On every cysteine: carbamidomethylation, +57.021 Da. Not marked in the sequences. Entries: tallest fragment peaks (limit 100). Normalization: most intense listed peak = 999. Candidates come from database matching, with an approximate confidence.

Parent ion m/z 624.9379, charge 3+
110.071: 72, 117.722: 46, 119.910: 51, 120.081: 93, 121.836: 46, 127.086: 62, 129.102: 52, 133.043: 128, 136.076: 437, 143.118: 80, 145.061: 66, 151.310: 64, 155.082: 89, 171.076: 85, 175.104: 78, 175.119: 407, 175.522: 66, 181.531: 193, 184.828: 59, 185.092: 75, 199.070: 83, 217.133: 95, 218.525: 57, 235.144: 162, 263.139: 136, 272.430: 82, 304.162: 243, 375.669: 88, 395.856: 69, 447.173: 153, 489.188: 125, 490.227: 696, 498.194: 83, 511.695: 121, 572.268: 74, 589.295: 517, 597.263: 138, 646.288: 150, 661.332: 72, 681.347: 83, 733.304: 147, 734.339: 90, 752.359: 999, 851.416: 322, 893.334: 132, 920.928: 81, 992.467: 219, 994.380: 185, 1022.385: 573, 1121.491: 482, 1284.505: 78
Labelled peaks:
m/z 175.119: y1
m/z 304.162: y2
m/z 490.227: y4
m/z 589.295: y5
m/z 752.359: y6
m/z 851.416: y7
m/z 489.188: b4
m/z 733.304: b6
m/z 893.334: b7
m/z 447.173: b7++
m/z 1022.385: b8
m/z 511.695: b8++
m/z 1284.505: b10
m/z 572.268: y5-NH3
m/z 734.339: y6-H2O
m/z 145.061: a2
m/z 235.144: internal VY-CO
m/z 263.139: internal VY
m/z 120.081: imm F
m/z 133.043: imm C(cam)
m/z 136.076: imm Y
Proposed peptides:
1. N(+0.98)GCRPFCEVYVGEER | very strong
Formula: C78H117N23O27S2
Theoretical neutral mass: 1871.7931 Da
Precursor mass error: -0.6 ppm
Matched intensity: 65%
Cleavages seen: 9 of 14
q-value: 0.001
Residues whose order the peaks leave open: N1-R4, P5-F6, G12-E13

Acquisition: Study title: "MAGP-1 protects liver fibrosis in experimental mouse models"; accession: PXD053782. Species: Mus musculus. Proteins were subjected to digestion with trypsin. Instrument = LTQ Orbitrap Elite; fragmentation = HCD.